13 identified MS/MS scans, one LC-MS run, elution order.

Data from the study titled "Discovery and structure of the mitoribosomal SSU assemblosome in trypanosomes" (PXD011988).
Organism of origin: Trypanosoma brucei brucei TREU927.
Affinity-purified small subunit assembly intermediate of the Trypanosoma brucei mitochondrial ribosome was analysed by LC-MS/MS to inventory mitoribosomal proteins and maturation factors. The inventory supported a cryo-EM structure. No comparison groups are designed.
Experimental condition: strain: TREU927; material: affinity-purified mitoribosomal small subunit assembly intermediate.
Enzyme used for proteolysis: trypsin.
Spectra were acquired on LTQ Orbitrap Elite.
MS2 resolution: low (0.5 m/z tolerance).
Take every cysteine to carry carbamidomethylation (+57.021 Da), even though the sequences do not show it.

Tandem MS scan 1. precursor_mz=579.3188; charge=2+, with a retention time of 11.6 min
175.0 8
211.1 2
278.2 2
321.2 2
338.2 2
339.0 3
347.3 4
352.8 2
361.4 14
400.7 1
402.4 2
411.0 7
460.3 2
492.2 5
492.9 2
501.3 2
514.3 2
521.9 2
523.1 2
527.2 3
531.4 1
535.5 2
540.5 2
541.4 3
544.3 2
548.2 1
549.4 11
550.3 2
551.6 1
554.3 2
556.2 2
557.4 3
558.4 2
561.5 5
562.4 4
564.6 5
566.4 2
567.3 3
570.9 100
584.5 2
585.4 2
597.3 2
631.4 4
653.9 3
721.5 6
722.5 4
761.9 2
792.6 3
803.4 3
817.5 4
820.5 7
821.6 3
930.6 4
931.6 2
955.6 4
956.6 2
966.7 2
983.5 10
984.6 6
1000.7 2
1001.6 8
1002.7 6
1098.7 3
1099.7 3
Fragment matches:
175.0,y1
338.2,y2
361.4,b6^2+
501.3,y8^2+
527.2,b4
557.4,y4-NH3
566.4,b5-H2O
567.3,b5-NH3
584.5,b5
631.4,y5
721.5,b6
792.6,a7
803.4,b7-NH3
817.5,y6
820.5,b7
821.6,b7 13C
930.6,y7
931.6,y7 13C
955.6,a8
983.5,b8
1001.6,y8
1002.7,y8 13C
Suggested sequence: RALWGHVYR (0.99)
Precursor error: -2.0 ppm; From protein: Uncharacterized protein (Tb06.26G9.1150, Q586Y7)

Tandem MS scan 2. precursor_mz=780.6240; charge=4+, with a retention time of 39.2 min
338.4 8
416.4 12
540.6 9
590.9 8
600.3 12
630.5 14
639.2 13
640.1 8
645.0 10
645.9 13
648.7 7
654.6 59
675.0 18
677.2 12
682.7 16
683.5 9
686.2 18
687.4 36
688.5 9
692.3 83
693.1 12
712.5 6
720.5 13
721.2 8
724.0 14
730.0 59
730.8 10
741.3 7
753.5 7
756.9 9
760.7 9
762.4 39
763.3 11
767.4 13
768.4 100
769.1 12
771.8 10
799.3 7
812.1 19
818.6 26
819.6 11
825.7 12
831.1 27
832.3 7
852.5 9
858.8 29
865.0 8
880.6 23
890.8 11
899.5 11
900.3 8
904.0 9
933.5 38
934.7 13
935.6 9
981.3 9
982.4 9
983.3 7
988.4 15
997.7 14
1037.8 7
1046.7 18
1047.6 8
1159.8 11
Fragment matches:
416.4,y3
630.5,y5
654.6,b18^3+
687.4,y6
688.5,y6 13C
692.3,b19^3+
730.0,b20^3+
762.4,b15^2+
768.4,b21^3+
799.3,y13^2+
818.6,y7
819.6,y7 13C
831.1,b16^2+ or b23^3+
899.5,b17^2+
933.5,y8
934.7,y8 13C
981.3,b18^2+
1037.8,b19^2+
1046.7,y9
1047.6,y9 13C
1159.8,y10
Suggested sequence: GTDHASLAASSECVHHHYLIDMGTLLQR (0.99)
Precursor error: -1.4 ppm; From protein: Uncharacterized protein (Tb06.4M18.830, Q584R8)

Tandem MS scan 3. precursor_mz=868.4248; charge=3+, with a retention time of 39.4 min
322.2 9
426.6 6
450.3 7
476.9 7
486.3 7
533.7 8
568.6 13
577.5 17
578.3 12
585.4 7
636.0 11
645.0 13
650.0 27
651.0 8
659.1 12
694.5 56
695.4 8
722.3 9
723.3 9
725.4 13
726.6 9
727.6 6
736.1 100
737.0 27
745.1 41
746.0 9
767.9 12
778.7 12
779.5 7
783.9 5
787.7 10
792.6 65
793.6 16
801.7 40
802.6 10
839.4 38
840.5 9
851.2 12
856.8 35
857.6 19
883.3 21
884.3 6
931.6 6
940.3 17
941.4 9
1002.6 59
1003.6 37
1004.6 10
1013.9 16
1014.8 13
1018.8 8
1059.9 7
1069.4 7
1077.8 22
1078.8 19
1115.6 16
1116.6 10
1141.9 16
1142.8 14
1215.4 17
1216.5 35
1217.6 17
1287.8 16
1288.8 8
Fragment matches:
322.2,y2
426.6,b7^2+
450.3,y3
476.9,b8^2+
486.3,b4
533.7,b9^2+
577.5,b10^2+
585.4,b5
650.0,b11-H2O^2+
659.1,b11^2+
694.5,b12^2+
722.3,b6
725.4,y5
736.1,b13-H2O^2+
745.1,b13^2+
792.6,b14-H2O^2+
801.7,b14^2+
839.4,y6
840.5,y6 13C
883.3,b15^2+
940.3,b16^2+
1002.6,y7
1003.6,y7 13C
1013.9,b17^2+
1059.9,y17^2+
1077.8,b18^2+
1115.6,y8
1116.6,y8 13C
1141.9,b19^2+
1215.4,b20^2+ or y20-H2O^2+
1216.5,y9
1217.6,y9 13C
1287.8,y10
1288.8,y10 13C
Suggested sequence: RVTEVHETNSYATLYNFQQFR (0.99)
Precursor error: -1.5 ppm; From protein: Spliced leader RNA PSE-promoter transcription factor, putative (Tb07.27M11.650, Q57WR3)

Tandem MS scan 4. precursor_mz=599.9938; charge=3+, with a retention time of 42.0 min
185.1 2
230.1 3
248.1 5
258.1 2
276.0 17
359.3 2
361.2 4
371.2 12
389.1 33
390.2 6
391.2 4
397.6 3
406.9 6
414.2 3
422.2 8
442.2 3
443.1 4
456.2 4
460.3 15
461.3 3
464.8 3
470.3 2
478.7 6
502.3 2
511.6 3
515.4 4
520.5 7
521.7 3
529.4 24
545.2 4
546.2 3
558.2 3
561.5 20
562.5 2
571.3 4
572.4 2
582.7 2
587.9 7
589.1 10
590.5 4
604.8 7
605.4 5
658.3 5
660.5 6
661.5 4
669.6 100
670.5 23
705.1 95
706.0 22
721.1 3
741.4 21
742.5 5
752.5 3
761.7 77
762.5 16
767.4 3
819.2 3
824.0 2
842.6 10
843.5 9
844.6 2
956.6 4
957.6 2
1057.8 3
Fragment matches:
248.1,y2
371.2,b4-NH3 or y7^2+
460.3,y4
461.3,y4 13C
529.4,b10^2+
669.6,b13^2+
741.4,y7
742.5,y7 13C
842.6,y8
956.6,b9
957.6,b9 13C
Suggested sequence: RSGSILNDITPALPDTK (0.90)
Precursor error: -2.0 ppm; From protein: GTP-binding protein, putative (Tb07.29D18.100, Q57TZ4)

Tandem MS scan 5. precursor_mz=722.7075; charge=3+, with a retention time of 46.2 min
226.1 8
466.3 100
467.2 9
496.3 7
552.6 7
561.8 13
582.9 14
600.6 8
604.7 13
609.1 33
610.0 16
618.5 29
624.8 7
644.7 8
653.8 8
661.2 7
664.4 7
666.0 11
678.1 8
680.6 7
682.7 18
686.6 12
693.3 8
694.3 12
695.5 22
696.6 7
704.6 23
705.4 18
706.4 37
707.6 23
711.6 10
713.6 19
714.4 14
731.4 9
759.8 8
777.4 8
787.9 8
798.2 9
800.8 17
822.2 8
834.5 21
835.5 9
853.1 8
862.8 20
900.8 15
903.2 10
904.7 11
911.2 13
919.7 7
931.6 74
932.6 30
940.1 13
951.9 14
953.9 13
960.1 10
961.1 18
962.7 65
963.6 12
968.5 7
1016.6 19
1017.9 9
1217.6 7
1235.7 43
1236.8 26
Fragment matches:
466.3,y9^2+
582.9,b10^2+
609.1,y5
610.0,y5 13C
618.5,b11^2+
686.6,b13-H2O^2+
695.5,b13^2+
706.4,y6
777.4,y7
798.2,y15^2+
834.5,y8
835.5,y8 13C
862.8,y16^2+
931.6,y9
932.6,y9 13C
962.7,y18^2+
1217.6,b11-H2O
1235.7,b11
1236.8,b11 13C
Suggested sequence: LESIEILHNDAPGAPYLGEK (0.90)
Precursor error: +0.1 ppm; From protein: Uncharacterized protein (Tb10.70.1000, Q38B14)

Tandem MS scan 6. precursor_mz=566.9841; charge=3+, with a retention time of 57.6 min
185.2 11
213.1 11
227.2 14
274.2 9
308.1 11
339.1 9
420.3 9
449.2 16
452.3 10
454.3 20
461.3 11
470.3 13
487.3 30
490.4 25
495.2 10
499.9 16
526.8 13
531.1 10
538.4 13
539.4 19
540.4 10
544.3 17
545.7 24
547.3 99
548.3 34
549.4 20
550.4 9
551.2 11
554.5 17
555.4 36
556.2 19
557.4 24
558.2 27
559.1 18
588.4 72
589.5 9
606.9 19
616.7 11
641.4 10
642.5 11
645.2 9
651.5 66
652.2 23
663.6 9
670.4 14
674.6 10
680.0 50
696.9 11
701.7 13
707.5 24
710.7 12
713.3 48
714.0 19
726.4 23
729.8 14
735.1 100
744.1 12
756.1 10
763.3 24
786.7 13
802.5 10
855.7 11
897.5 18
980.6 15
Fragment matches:
185.2,a2
213.1,b2
274.2,y2
449.2,b9^2+
470.3,y4-NH3
487.3,y4
499.9,b10^2+
547.3,b11-H2O^2+
588.4,y5
589.5,y5 13C
606.9,b12^2+
642.5,b6 or y12-H2O^2+
651.5,y12^2+
713.3,b7 or b14^2+
735.1,y14-H2O^2+
744.1,y14^2+
763.3,b15^2+
802.5,y7
897.5,b9
Suggested sequence: VLGQDEAIATITNVVR (0.99)
Precursor error: -0.4 ppm; From protein: ATP-dependent Clp protease subunit, heat shock protein 78 (HSP78), putative (10C8.315, Q587G1)

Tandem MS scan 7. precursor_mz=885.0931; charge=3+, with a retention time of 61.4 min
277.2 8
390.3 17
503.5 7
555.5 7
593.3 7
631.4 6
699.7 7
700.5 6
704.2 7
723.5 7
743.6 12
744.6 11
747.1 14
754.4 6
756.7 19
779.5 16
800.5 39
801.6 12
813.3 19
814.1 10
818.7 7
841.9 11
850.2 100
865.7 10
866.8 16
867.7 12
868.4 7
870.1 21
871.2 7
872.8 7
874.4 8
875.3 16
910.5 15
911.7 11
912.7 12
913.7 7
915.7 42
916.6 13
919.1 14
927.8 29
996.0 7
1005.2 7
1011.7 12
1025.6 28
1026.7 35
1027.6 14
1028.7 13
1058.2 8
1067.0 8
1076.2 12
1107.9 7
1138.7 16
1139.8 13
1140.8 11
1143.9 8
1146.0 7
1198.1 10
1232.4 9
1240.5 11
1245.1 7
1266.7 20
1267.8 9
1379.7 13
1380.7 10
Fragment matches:
390.3,a4
503.5,y4
756.7,b14^2+
800.5,y7
801.6,y7 13C
841.9,y23^3+
870.1,b16^2+
912.7,y16^2+
915.7,y8
916.6,y8 13C
927.8,b17^2+
1011.7,y9-NH3
1026.7,b19^2+
1076.2,b20^2+
1240.5,b23^2+ or b11
Suggested sequence: MNTAIDAIHCLAEANLDPTVEAQR (0.90)
Precursor error: -2.3 ppm; From protein: Uncharacterized protein (Tb06.3A7.700, Q585C7)

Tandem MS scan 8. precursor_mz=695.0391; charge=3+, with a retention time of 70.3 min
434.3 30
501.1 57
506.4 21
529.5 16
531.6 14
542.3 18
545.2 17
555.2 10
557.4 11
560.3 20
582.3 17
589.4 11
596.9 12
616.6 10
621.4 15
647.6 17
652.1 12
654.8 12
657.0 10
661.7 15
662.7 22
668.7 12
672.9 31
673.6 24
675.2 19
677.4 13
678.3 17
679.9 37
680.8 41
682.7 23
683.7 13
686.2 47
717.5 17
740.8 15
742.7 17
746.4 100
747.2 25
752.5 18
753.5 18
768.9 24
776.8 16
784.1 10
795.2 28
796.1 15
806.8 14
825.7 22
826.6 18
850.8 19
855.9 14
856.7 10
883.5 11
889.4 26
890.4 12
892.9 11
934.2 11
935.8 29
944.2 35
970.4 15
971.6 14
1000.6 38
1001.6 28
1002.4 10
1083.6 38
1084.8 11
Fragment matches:
434.3,y3
501.1,y9^2+
542.3,b10^2+
557.4,y10^2+
717.5,y6
768.9,b15^2+
776.8,y14^2+
825.7,b16^2+
935.8,y17^2+
970.4,b9
1000.6,y9
1001.6,y9 13C
1083.6,b10
Suggested sequence: NVTGCPVELIPSVGLLCVR (0.90)
Precursor error: -0.5 ppm; From protein: RNA-editing substrate-binding complex 6 protein domain-containing protein (Tb11.02.5390, Q384R6)

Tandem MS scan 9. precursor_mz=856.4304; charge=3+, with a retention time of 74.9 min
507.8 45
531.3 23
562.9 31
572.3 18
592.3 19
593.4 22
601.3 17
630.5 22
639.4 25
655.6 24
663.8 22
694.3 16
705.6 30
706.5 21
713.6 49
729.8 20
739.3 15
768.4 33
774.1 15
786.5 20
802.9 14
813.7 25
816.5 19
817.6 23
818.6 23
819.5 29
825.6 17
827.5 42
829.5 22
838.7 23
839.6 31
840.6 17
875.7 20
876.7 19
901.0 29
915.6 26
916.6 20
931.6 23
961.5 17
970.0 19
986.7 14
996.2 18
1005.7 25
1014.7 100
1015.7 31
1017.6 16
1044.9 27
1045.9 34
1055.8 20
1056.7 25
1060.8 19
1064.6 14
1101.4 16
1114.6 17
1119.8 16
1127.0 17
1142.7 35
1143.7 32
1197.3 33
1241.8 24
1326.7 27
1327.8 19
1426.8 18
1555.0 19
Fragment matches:
507.8,y9^2+
531.3,y5
630.5,y6
663.8,b11^2+
713.6,b12^2+
768.4,b6
816.5,y7
915.6,b7
1014.7,y9
1015.7,y9 13C
1055.8,y19-H2O^2+
1064.6,y19^2+
1142.7,y10
1143.7,y10 13C
1197.3,b21^2+
1241.8,y11
1326.7,b11
1327.8,b11 13C
Suggested sequence: YIYPACFPNSLVQPTWVVDAAR (0.99)
Precursor error: +0.6 ppm; From protein: 3-beta hydroxysteroid dehydrogenase/isomerase domain-containing protein (Tb10.05.0070, Q388N6)

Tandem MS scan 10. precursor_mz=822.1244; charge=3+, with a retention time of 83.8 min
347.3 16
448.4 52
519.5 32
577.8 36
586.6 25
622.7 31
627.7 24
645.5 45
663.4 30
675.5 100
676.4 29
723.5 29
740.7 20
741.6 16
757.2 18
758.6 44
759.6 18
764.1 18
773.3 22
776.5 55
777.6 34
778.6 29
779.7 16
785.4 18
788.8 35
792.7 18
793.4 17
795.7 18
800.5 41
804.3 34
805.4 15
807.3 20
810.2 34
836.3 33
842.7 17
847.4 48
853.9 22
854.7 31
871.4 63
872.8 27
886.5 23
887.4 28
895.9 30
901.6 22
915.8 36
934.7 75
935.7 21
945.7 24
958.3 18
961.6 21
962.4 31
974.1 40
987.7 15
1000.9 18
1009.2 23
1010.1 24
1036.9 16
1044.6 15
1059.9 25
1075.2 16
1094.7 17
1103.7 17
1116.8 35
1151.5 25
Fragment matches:
347.3,y3
448.4,y4
519.5,y5
645.5,b6 or b12^2+
675.5,y7
676.4,y7 13C
757.2,b14-H2O^2+
758.6,b7
759.6,b7 13C
776.5,y8
777.6,y8 13C
800.5,b15-H2O^2+
853.9,y17^2+
895.9,b17^2+
901.6,y18-H2O^2+
934.7,y10
935.7,y10 13C
958.3,y19-H2O^2+
1059.9,b21^2+
Suggested sequence: IFVATLLLDDTSQLSATGVATSLK (0.90)
Precursor error: +1.7 ppm; From protein: RNA helicase (Tb04.2H8.840, Q583X9)

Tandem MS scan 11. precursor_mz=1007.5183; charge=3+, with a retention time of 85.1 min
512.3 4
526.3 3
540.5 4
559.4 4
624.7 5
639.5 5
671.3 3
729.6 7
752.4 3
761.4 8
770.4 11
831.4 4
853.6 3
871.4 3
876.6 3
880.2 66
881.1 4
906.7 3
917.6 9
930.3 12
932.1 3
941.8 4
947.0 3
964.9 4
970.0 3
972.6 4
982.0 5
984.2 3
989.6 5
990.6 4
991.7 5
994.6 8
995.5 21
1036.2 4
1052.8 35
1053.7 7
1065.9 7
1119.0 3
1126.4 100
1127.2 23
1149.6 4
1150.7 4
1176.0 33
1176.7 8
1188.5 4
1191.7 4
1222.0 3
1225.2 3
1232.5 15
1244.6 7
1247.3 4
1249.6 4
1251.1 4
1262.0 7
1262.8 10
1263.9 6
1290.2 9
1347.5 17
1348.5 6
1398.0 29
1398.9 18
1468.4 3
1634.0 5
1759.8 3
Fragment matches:
671.3,b6
729.6,y12^2+
752.4,b7-H2O
761.4,y6-NH3
770.4,b7
880.2,y15^2+
906.7,y7
917.6,b8
995.5,y17^2+
1052.8,y18^2+
1126.4,y19^2+
1176.0,y20^2+
1232.5,y21^2+
1244.6,b11-H2O
1262.8,b11
1263.9,b11 13C
1347.5,y23^2+
1398.0,y24^2+
Suggested sequence: LITDDLVFDMVPGFPLPEDKRPETLY (0.99)
Precursor error: +2.6 ppm; From protein: NADH dehydrogenase [ubiquinone] 1 beta subcomplex subunit 7 (Tb09.211.2780, Q38DM7)

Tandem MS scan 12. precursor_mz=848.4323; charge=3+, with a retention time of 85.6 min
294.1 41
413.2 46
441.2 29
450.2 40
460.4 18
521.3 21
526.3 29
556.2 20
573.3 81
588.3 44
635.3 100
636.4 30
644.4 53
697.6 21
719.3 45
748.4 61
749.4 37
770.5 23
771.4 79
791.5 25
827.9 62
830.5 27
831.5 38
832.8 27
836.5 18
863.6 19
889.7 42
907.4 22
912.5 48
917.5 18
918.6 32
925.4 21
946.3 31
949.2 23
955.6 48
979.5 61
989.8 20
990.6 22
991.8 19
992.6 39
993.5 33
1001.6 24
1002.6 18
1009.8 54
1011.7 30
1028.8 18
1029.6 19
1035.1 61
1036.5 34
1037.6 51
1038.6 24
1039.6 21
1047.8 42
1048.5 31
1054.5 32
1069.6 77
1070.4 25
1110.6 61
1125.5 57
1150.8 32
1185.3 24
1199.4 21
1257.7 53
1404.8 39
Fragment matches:
413.2,b4
450.2,y3
521.3,y4
526.3,b5
635.3,y5
636.4,y5 13C
697.6,b12^2+
748.4,y6
749.4,y6 13C
770.5,b7
917.5,b8
1009.8,y17^2+
1037.6,y9
1038.6,y9 13C
1047.8,b19^2+
1150.8,y10
1185.3,b21^2+
Suggested sequence: AVELIDEFNAQYISTTLNAFQR (0.90)
Precursor error: +1.8 ppm; From protein: RNA-editing substrate-binding complex 6 protein domain-containing protein (Tb05.26K5.120, Q57ZX7)

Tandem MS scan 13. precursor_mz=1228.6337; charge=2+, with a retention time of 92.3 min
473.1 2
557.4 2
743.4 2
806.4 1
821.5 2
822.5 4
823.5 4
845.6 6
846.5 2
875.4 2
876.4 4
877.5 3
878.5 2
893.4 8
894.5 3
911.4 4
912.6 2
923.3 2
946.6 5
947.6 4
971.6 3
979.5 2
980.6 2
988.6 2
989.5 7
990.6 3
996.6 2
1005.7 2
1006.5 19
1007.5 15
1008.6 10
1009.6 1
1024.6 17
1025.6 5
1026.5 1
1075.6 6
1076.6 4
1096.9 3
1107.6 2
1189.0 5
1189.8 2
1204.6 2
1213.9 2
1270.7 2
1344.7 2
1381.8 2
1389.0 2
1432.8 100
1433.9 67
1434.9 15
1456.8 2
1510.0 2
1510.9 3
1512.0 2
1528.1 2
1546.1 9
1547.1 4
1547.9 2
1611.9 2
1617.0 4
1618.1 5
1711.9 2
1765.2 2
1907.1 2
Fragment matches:
822.5,b8-H2O
823.5,b8-NH3
845.6,y7
846.5,y7 13C
893.4,b9-H2O
911.4,b9
912.6,b9 13C
946.6,y8
947.6,y8 13C
996.6,a10
1006.5,b10-H2O
1024.6,b10
1025.6,b10 13C
1075.6,y9
1076.6,y9 13C
1096.9,y20^2+
1432.8,y12
1433.9,y12 13C
1510.9,b14
1512.0,b14 13C
1546.1,y13
1547.1,y13 13C
1611.9,b15
1617.0,y14
1907.1,b18
Suggested sequence: TYGEGANFAIPFLETPVVFDIR (0.90)
Precursor error: +4.3 ppm; From protein: Prohibitin (Tb10.70.2920, Q4FKP3)